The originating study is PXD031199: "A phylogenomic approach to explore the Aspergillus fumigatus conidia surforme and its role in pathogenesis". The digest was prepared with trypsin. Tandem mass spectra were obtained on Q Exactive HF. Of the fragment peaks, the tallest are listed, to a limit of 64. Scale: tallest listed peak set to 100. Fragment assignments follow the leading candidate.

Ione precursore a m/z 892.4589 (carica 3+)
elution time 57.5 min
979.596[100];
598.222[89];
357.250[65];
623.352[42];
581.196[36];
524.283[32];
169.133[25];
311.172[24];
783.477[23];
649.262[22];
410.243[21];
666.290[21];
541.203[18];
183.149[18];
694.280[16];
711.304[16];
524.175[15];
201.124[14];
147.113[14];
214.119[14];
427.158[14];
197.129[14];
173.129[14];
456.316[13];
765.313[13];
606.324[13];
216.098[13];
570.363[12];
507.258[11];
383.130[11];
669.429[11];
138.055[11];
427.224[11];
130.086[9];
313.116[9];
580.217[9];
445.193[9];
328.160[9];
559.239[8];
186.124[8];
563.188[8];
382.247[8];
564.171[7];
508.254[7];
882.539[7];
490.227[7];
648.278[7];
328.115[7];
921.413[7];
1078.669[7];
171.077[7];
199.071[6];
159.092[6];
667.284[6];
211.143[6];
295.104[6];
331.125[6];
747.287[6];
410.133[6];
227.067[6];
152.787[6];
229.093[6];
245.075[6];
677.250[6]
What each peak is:
- 147.11: y(1)
- 357.25: y(3)
- 456.32: y(4)
- 570.36: y(5)
- 669.43: y(6)
- 783.48: y(7)
- 882.54: y(8)
- 979.60: y(9)
- 1078.67: y(10)
- 199.07: b(2)
- 313.12: b(3)
- 427.16: b(4)
- 541.20: b(5)
- 598.22: b(6)
- 711.30: b(7)
- 130.09: y(1)-17
- 295.10: b(3)-18
- 410.13: b(4)-17
- 524.18: b(5)-17
- 580.22: b(6)-18
- 581.20: b(6)-17
- 694.28: b(7)-17
- 765.31: b(8)-17
- 921.41: b(10)-17
- 171.08: a(2)
- 169.13: int(VP-28)
- 173.13: int(SL-28)
- 183.15: int(PI-28)
- 186.12: int(NV-28)
- 197.13: int(VP)
- 201.12: int(SL)
- 211.14: int(PI)
- 214.12: int(NV)
- 216.10: int(TN)
- 227.07: int(ED-18)
- 229.09: int(NN)
- 245.08: int(ED)
- 311.17: int(NVP)
- 328.16: int(NVN)
- 331.13: int(DTN)
- 410.24: int(NVPV)
- 445.19: int(SLED)
- 524.28: int(PVNVN)
- 623.35: int(PVNVNV)
Possible identities: {"[Gln->pyro-Glu]-QSNNNGLAGVSLEDTNVPVNVNVPIK": 0.99}
Mods: cyclisation to pyroglutamate on the N-terminus
Molecular formula: C114H187N33O41
Share of listed intensity explained: 81%
Source protein: Uncharacterized protein (CNMCM8927_000187, A0AAN5YJS6)
Observed mass: 2674.355 Da
Order not fixed by the main ion series: Q1-S2, A8-N16, P24-I25